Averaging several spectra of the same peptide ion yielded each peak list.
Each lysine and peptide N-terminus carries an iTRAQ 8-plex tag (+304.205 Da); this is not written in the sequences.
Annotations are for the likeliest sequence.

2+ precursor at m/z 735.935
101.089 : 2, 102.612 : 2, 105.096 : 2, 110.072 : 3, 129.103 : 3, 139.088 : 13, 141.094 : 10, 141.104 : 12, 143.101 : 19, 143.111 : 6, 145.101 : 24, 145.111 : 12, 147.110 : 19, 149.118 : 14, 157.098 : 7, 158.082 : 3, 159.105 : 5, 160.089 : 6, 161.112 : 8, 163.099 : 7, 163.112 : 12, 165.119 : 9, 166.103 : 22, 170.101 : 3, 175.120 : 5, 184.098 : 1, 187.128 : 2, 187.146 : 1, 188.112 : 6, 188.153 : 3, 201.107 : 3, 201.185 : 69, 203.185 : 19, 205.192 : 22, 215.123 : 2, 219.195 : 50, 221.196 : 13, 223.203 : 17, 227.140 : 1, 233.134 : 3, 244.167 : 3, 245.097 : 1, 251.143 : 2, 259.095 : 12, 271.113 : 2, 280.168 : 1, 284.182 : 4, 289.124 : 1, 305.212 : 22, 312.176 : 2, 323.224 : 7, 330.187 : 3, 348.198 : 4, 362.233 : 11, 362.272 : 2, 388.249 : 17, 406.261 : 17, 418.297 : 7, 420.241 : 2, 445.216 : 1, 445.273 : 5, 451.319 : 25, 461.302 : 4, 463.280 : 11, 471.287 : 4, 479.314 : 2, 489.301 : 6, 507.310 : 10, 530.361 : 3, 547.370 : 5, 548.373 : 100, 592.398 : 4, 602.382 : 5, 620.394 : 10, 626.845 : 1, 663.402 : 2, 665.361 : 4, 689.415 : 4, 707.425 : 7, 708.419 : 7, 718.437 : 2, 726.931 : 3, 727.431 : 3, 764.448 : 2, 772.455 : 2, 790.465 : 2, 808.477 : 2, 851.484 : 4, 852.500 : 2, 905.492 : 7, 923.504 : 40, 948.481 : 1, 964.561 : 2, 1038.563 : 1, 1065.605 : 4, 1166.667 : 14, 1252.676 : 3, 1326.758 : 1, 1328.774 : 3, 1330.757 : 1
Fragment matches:
451.319,y1
548.373,y2
663.402,y3
764.448,y4
851.484,y5
964.561,y6
1065.605,y7
406.261,b1
507.310,b2
620.394,b3
707.425,b4
808.477,b5
923.504,b6
530.361,y2-18
489.301,b2-18
602.382,b3-18
689.415,b4-18
790.465,b5-18
905.492,b6-18
479.314,a2
592.398,a3
726.931,p-18^2+
727.431,p-17^2+
305.212,cleaved tag
852.500,y5 M+1
Candidate: TTLSTDPK
Match probability: 0.99
Modifications: only the fixed ones | Chemical formula: C50[13C]14H111N15[15N]2O21 | Theoretical neutral mass: 1469.8551 Da | Intensity explained: 33% | Bonds covered: 7 of 7 | Order not shown by the fragments: none

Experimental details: The sample derives from Escherichia coli. These are HCD spectra.